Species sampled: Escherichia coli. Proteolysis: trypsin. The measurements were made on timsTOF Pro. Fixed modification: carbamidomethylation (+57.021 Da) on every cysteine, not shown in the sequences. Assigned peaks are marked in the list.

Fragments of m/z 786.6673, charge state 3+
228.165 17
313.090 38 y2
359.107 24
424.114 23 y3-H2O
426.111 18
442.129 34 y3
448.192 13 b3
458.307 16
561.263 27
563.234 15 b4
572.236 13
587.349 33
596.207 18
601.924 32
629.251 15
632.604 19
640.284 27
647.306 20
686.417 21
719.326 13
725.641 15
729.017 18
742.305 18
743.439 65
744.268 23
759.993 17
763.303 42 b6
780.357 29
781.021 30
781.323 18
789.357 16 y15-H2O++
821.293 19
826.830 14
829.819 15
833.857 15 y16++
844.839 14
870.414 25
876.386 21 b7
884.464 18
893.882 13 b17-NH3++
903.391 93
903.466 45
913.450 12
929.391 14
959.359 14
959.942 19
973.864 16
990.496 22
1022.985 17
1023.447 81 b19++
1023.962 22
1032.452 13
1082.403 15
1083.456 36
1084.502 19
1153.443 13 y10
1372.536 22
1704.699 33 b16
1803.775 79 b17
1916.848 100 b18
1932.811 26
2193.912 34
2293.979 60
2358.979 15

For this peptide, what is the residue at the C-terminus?
It is methionine (M).

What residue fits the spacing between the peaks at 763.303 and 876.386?
gap=113.083; residue=leucine or isoleucine (L/I); residue mass=113.084

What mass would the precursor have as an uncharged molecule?
(m/z − 1.00728) × 3 = 2356.980 Da.

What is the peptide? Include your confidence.
HYFDEALSGGKPGDDDVIEM(+15.99)M(+15.99)
Confidence: 0.99
Not ruled out: none

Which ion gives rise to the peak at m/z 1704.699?
You are looking at b16 at m/z 1704.699, which corresponds to the first 16 residues (HYFDEALSGGKPGDDD), charge 1+.

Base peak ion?
The peak at m/z 1916.848 is assigned to b18, which represents the first 18 residues (HYFDEALSGGKPGDDDVI), charge 1+.

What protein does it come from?
Esterase YpfH (ypfH, P76561), residues 212 to 232.

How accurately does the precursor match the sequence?
Taking 786.6682 as the calculated m/z, the error equals -1.1 ppm.